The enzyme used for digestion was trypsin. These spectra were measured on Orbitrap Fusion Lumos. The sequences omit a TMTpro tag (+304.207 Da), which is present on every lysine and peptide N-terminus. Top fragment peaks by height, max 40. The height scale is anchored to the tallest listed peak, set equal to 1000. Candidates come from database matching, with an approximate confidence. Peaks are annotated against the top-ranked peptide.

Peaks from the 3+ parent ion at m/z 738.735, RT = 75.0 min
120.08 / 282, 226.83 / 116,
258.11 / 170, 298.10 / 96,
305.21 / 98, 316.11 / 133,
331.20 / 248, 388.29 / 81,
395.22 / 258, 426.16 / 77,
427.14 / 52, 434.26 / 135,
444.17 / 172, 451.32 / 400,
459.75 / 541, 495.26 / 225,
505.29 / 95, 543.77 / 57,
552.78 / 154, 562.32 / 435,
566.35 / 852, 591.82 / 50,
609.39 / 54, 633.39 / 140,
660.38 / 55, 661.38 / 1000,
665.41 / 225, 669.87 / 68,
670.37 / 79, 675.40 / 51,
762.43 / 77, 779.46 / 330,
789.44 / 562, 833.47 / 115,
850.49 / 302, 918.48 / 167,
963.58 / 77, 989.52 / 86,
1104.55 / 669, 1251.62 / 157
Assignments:
120.08	immonium F
258.11	int(QE)
298.10	int(EAD-18)
305.21	intact tag
316.11	int(EAD)
434.26	b1
444.17	int(QEAD)
451.32	y1
505.29	b2
562.32	b3
566.35	y2
633.39	a4
661.38	b4
665.41	y3
762.43	y4-17
779.46	y4
789.44	b5
833.47	y5-17
850.49	y5
918.48	b6
963.58	y6
989.52	b7
1104.55	b8
1251.62	b9
Rank 1: EAGVQEADFLANVDK, probability 99%
Calculated monoisotopic mass: 2213.1825 Da
Intensity explained: 76%
Bond coverage: 14 of 14
Measured neutral mass: 2213.183 Da
Residues the ladder does not order: none